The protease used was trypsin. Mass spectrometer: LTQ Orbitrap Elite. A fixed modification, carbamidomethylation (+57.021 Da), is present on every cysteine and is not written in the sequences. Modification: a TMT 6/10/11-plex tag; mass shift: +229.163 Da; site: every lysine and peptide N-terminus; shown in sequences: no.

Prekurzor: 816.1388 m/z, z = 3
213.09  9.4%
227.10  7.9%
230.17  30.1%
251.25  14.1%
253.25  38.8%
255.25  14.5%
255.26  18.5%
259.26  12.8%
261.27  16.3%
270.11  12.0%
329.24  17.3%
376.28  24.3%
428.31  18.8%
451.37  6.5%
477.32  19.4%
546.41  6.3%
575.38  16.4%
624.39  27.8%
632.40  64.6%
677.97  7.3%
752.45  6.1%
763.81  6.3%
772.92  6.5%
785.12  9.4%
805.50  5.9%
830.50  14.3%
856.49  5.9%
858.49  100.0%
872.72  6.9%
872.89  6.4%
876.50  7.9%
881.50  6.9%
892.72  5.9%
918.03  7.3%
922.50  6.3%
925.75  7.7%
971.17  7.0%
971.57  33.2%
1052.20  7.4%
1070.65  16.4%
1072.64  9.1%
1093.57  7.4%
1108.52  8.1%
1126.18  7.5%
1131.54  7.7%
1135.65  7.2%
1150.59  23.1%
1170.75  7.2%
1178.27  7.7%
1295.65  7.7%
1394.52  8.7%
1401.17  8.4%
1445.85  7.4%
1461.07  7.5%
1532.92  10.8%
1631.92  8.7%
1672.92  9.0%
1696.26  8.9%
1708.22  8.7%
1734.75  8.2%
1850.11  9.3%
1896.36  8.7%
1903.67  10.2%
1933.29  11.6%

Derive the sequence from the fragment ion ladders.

For precursor m/z 816.1388 and charge 3+: neutral mass 2445.395 Da.

y ions, from the C-terminus, starting at water plus a proton (19.018):
y1 376.28: +357.26 = K(+229.16)
y2 477.32: +101.04 = T
y3 624.39: +147.07 = F
y4 752.45: +128.06 = Q
y5 881.50: +129.05 = E
y7 1093.57: +212.07 = perhaps D + P (order unknown)
y8 1150.59: +57.02 = G
Taking the last y ion from MH+ leaves 1295.81 = a stretch that the mass alone does not identify

b ions: N-terminus first, starting mass one proton (1.007):
b1 329.24: +328.23 = V with the terminal +229.16
b2 428.31: +99.07 = V
b3 575.38: +147.07 = F
b4 632.40: +57.02 = G
b6 858.49: +226.09 = perhaps E + P (order unknown)
b7 971.57: +113.08 = L/I
b8 1070.65: +99.08 = V

From b 1070.65, y 1150.59 and the neutral mass: 226.17 = possibly L/I + L/I

Sequence with mass gaps: VVFG[226.09 Da]LV[226.17 Da]G[212.07 Da]EQFTK. Each L may be isoleucine.

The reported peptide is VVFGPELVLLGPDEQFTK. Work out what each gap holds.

PE weighs 226.095, for the gap of 226.09.
LL weighs 226.168, for the gap of 226.17.
PD weighs 212.080, for the gap of 212.07.
Total: 2445.392 Da calculated, 2445.395 Da from the precursor.

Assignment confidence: 99%
What each peak is:
m/z 213.09: int(PD)
m/z 227.10: int(PE)
m/z 230.17: intact tag
m/z 270.11: int(GPD)
m/z 329.24: b1+
m/z 376.28: y1+
m/z 428.31: b2+
m/z 477.32: y2+
m/z 575.38: b3+
m/z 624.39: y3+
m/z 632.40: b4+
m/z 752.45: y4+
m/z 830.50: a6+
m/z 858.49: b6+
m/z 881.50: y5+
m/z 971.57: b7+
m/z 1070.65: b8+
m/z 1093.57: y7+
m/z 1150.59: y8+